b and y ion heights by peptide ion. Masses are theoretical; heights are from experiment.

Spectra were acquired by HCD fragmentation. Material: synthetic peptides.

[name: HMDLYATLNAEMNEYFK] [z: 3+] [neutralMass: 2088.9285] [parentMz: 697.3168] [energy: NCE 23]
m/z	Int. (%)	annotation
1259.573	10	b(11)
1258.577	6	y(10)
1145.493	72	y(9)
1130.530	8	b(10)
1059.493	11	b(9)
1031.450	49	y(8)
960.413	79	y(7)
945.450	34	b(8)
898.885	3	b(15)^2+
832.366	100	b(7)
831.371	76	y(6)
817.353	14	b(14)^2+
731.318	55	b(6)
700.330	37	y(5)
695.810	1	b(12)^2+
680.316	6	y(11)^2+
660.281	27	b(5)
630.290	14	b(11)^2+
629.792	12	y(10)^2+
586.287	8	y(4)
573.250	21	y(9)^2+
565.769	78	b(10)^2+
530.250	18	b(9)^2+
516.229	8	y(8)^2+
497.218	12	b(4)
480.710	3	y(7)^2+
473.229	20	b(8)^2+
457.245	12	y(3)
416.687	32	b(7)^2+
416.189	4	y(6)^2+
384.134	1	b(3)
366.163	7	b(6)^2+
330.644	2	b(5)^2+
294.181	19	y(2)
269.107	3	b(2)
147.113	16	y(1)
$$$$

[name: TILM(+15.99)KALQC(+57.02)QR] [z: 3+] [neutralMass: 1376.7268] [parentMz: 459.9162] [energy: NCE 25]
m/z	Int. (%)	annotation
903.483	8	y(7)
775.388	10	y(6)
704.351	6	y(5)
638.847	5	y(10)^2+
591.267	8	y(4)
582.305	100	y(9)^2+
525.763	16	y(8)^2+
463.208	6	y(3)
452.245	12	y(7)^2+
303.178	1	y(2)
215.139	18	b(2)
175.119	1	y(1)
$$$$

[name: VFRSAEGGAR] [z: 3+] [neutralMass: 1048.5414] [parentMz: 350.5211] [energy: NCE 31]
m/z	Int. (%)	annotation
647.311	11	y(7)
561.314	6	b(5)
560.279	3	y(6)
490.277	2	b(4)
489.242	8	y(5)
475.744	100	y(9)^2+
402.210	18	y(8)^2+
360.199	29	y(4)
303.178	11	y(3)
246.156	4	y(2)
175.119	15	y(1)
152.092	1	y(3)^2+
$$$$

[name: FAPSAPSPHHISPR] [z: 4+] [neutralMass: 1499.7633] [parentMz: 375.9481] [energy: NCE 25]
m/z	Int. (%)	annotation
1027.543	2	y(9)
930.490	3	y(8)
843.458	8	y(7)
746.406	7	y(6)
609.347	48	y(5)
593.310	50	y(11)^2+
549.794	33	y(10)^2+
514.275	90	y(9)^2+
474.235	10	b(5)
472.288	35	y(4)
465.749	29	y(8)^2+
451.906	1	y(13)^3+
428.227	82	y(12)^3+
422.233	100	y(7)^2+
403.198	10	b(4)
373.706	48	y(6)^2+
366.865	1	y(10)^3+
359.204	30	y(3)
343.186	48	y(9)^3+
316.166	2	b(3)
305.177	34	y(5)^2+
281.824	6	y(7)^3+
272.172	14	y(2)
236.648	2	y(4)^2+
219.113	35	b(2)
175.119	4	y(1)
$$$$

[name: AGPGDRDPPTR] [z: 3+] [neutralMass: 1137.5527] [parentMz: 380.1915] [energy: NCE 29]
m/z	Int. (%)	annotation
534.265	19	y(10)^2+
505.754	27	y(9)^2+
470.272	100	y(4)
457.228	45	y(8)^2+
428.717	4	y(7)^2+
373.219	9	y(3)
371.204	5	y(6)^2+
276.167	1	y(2)
235.640	5	y(4)^2+
175.119	6	y(1)
129.066	10	b(2)
$$$$

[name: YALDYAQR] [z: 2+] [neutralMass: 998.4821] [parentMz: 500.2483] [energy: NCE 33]
m/z	Int. (%)	annotation
836.426	51	y(7)
765.389	100	y(6)
652.305	89	y(5)
537.278	63	y(4)
463.219	1	b(4)
383.198	2	y(6)^2+
374.215	5	y(3)
348.192	1	b(3)
303.178	2	y(2)
235.108	52	b(2)
$$$$

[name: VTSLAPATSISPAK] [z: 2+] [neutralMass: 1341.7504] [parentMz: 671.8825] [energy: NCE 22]
m/z	Int. (%)	annotation
1142.642	13	y(12)
1055.609	4	y(11)
942.525	21	y(10)
871.488	100	y(9)
774.436	2	y(8)
703.398	2	y(7)
622.348	4	y(13)^2+
602.351	2	y(6)
571.824	7	y(12)^2+
472.277	42	b(5)
471.766	5	y(10)^2+
436.248	13	y(9)^2+
402.235	5	y(4)
401.239	8	b(4)
315.203	4	y(3)
288.155	3	b(3)
201.123	15	b(2)
$$$$

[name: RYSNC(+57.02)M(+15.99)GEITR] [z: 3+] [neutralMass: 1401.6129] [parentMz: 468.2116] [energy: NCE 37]
m/z	Int. (%)	annotation
885.334	2	b(7)
722.350	6	y(6)
681.277	23	b(5)
575.315	100	y(5)
521.247	65	b(4)
518.293	23	y(4)
407.204	26	b(3)
389.251	60	y(3)
341.142	7	b(5)^2+
320.172	18	b(2)
276.167	26	y(2)
261.127	12	b(4)^2+
175.119	32	y(1)
$$$$

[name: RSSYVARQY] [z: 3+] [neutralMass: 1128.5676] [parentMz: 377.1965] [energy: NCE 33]
m/z	Int. (%)	annotation
636.346	24	y(5)
593.304	6	b(5)
537.278	99	y(4)
494.236	77	b(4)
466.241	100	y(3)
410.725	8	b(7)^2+
331.172	47	b(3)
310.140	4	y(2)
244.140	7	b(2)
182.081	11	y(1)
$$$$

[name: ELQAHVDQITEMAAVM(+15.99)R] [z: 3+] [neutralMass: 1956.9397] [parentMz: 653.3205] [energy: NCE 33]
m/z	Int. (%)	annotation
1264.617	12	b(11)
1034.526	25	b(9)
924.428	44	y(8)
921.442	88	b(8)
823.380	50	y(7)
794.385	12	y(14)^2+
793.384	31	b(7)
694.337	75	y(6)
678.357	19	b(6)
632.812	6	b(11)^2+
579.289	12	b(5)
568.291	25	b(10)^2+
563.297	100	y(5)
492.260	75	y(4)
461.225	19	b(8)^2+
421.223	38	y(3)
371.193	6	b(3)
347.672	6	y(6)^2+
322.154	12	y(2)
243.134	19	b(2)
175.119	25	y(1)
$$$$

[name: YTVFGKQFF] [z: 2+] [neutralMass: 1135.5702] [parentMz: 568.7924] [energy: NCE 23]
m/z	Int. (%)	annotation
973.514	17	y(8)
971.499	31	b(8)
872.466	91	y(7)
824.430	26	b(7)
773.398	100	y(6)
696.372	5	b(6)
626.330	54	y(5)
511.255	5	b(4)
486.253	4	b(8)^2+
441.213	6	y(3)
436.737	22	y(7)^2+
364.187	9	b(3)
313.155	18	y(2)
265.118	61	b(2)
166.086	31	y(1)
$$$$